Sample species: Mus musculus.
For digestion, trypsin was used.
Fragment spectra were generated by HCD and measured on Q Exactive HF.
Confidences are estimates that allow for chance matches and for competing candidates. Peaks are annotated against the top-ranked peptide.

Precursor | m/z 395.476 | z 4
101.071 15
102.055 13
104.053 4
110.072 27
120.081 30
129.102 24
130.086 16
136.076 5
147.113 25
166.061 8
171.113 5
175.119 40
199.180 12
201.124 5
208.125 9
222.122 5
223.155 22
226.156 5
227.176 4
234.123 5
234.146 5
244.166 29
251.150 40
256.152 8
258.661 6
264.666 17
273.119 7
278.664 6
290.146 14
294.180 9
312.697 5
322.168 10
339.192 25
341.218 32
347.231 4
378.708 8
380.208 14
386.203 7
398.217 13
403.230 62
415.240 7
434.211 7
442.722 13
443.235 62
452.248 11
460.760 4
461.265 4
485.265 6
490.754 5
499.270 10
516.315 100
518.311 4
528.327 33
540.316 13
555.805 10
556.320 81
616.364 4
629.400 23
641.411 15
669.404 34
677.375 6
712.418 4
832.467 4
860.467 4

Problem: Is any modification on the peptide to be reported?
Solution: No, there is none to report.

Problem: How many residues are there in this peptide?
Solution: It contains 13 residues.

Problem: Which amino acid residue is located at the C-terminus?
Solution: K, lysine.

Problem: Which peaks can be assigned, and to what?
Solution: 147.113: y1+ +K; 244.166: y2+ +P; 341.218: y3+ +P; 171.113: y3++; 251.150: b2+ +HL; 398.217: b3+ +F; 442.722: b7++; 499.270: b8++ +L; 555.805: b9++ +L; 129.102: y1-H2O+; 130.086: y1-NH3+; 226.156: y2-H2O+; 452.248: y4-NH3+; 380.208: b3-H2O+; 434.211: b7-NH3++; 490.754: b8-NH3++; 223.155: a2+; 101.071: Imm-Q; 102.055: Imm-E; 110.072: Imm-H; 120.081: Imm-F

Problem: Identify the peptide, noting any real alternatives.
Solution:
#1 HLFENSRLLQPPK (99%)
Probable co-eluting peptide: ARSQLLILDR, charge 3, m/z 395.58; its peaks: 175.119: y1+; 290.146: y2+; 403.230: y3+; 443.235: b4+; 516.315: y4+; 556.320: b5+; 629.400: y5+; 669.404: b6+